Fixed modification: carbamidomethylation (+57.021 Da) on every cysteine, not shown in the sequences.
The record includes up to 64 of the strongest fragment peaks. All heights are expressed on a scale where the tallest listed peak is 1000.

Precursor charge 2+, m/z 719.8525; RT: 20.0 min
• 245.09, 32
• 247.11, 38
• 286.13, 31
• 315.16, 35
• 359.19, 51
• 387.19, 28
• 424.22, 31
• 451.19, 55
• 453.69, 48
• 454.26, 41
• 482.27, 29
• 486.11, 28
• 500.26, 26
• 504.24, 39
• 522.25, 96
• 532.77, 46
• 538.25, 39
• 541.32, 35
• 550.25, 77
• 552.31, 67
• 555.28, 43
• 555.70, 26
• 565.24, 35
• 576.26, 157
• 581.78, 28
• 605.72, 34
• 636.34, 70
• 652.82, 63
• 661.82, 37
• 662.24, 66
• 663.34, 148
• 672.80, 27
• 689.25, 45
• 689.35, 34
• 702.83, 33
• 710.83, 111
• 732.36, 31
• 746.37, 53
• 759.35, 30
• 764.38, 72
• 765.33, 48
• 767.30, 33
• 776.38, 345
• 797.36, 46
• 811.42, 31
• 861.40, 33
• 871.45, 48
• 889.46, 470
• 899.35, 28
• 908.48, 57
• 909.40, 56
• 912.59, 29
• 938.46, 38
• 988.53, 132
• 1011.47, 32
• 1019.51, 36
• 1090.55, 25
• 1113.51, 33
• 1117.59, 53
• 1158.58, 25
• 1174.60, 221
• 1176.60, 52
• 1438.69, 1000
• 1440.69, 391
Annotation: 576.26 y5, 776.38 y7, 889.46 y8, 988.53 y9, 1117.59 y10, 1174.60 y11, 451.19 b4, 550.25 b5, 663.34 b6, 764.38 b7, 315.16 y3-17, 759.35 y7-17, 871.45 y8-18, 247.11 b2-18, 746.37 b7-18, 522.25 a5, 387.19 int. TGEV
Assignment: YTGEVLTVDEQGK 0.99
Molecular formula: C62H99N15O24 | Precursor error: -5.8 ppm | Intensity explained: 39% | Bonds covered: 7 of 12 | Species: Periconia digitata

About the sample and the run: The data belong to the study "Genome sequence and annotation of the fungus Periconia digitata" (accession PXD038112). Source organism: Periconia digitata. Sample conditions: strain: Y3 (CNCM I-4278); material: mycelium. The protease here was trypsin. What were the spectra measured on? timsTOF Pro.